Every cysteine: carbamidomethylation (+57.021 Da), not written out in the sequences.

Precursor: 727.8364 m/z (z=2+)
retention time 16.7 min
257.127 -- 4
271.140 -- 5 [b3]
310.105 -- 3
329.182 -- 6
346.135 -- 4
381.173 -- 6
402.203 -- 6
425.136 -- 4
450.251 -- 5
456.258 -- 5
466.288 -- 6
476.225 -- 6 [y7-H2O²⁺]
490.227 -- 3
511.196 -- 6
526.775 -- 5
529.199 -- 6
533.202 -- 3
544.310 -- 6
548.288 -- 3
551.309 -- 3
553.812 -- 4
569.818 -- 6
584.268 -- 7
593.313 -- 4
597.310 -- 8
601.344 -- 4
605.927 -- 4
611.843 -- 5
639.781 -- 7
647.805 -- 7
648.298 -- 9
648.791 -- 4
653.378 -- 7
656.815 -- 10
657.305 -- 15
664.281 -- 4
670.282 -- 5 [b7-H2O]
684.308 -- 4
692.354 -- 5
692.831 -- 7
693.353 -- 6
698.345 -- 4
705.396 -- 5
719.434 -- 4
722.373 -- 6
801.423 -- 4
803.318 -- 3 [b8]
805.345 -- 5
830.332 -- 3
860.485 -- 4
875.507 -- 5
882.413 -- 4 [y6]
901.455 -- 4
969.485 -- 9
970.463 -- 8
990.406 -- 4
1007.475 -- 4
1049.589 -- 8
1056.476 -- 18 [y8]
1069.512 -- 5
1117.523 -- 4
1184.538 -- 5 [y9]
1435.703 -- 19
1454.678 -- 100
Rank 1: AAQQSSDDWYKR (prob. 90%)
Modified residues: none | Elemental formula: C62H91N19O22 | Monoisotopic mass: 1453.6586 Da | Precursor error: -0.2 ppm | Share of listed intensity explained: 10% | Precursor neutral mass: 1453.658 Da

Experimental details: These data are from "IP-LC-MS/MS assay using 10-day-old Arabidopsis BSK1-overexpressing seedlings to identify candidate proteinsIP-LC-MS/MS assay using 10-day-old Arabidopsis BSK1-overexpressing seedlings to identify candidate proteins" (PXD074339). The biological material was derived from Arabidopsis thaliana. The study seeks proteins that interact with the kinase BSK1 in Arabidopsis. The sample: material: seedlings; time: 10 days; extract: anti-GFP immunoprecipitation. For digestion, trypsin was used. Setup: timsTOF Pro, CID.